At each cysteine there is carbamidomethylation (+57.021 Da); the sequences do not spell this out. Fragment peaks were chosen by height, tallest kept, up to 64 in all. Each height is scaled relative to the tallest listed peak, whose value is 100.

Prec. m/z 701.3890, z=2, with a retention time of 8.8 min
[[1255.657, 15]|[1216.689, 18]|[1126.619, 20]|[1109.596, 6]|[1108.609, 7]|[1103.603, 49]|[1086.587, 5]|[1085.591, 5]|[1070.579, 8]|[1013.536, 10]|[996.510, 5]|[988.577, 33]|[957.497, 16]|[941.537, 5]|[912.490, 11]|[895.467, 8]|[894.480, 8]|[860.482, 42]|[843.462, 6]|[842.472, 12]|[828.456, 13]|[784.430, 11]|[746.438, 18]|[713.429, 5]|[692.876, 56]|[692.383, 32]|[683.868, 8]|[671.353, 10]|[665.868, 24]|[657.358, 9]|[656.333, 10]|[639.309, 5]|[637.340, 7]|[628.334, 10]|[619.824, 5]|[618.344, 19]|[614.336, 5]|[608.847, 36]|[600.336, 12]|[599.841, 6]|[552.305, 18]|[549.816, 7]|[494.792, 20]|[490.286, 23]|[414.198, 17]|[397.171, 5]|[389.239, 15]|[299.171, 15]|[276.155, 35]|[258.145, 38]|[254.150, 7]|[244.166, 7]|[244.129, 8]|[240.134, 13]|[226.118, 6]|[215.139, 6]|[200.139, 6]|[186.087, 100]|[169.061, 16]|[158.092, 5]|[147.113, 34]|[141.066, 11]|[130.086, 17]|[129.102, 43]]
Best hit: ANLDKNKQTLEK
Certainty: 0.99
Elemental formula: C59H104N18O21; Mass error: +0.8 ppm; Intensity explained: 87%; Bond coverage: 11 of 11; Protein: Myosin-11 (MYH11, P35749); Residues: 1220-1231; Protein's organism: Homo sapiens; Neutral mass: 1400.763 Da; Order taken from the database: none
Interpreted peaks: 129.102 y1-18, 130.086 y1-17, 147.113 y1, 158.092 a2, 169.061 b2-17, 186.087 b2, 215.139 int(TL), 244.129 int(DK), 258.145 y2-18, 276.155 y2, 299.171 b3, 389.239 y3, 397.171 b4-17, 414.198 b4, 490.286 y4, 494.792 y8^2, 552.305 y9^2, 599.841 y10-18^2, 600.336 y5-18, 608.847 y10^2, 618.344 y5, 619.824 b11-17^2, 628.334 b11^2, 639.309 b6-17, 656.333 b6, 657.358 y11-17^2, 665.868 y11^2, 692.383 precursor-18^2, 692.876 precursor-17^2, 746.438 y6, 784.430 b7, 842.472 y7-18, 843.462 y7-17, 860.482 y7, 894.480 b8-18, 895.467 b8-17, 912.490 b8, 988.577 y8, 996.510 b9-17, 1013.536 b9, 1085.591 y9-18, 1086.587 y9-17, 1103.603 y9, 1108.609 b10-18, 1109.596 b10-17, 1126.619 b10, 1216.689 y10, 1255.657 b11

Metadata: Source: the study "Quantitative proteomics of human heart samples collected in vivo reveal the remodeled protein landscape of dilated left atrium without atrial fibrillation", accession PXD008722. Organism of origin: Homo sapiens. Sample details: material: right atrium biopsy; clinical group: mitral valve regurgitation; fraction: 1. Digestion was done with trypsin. Precursors were fragmented using HCD; instrument: Q Exactive.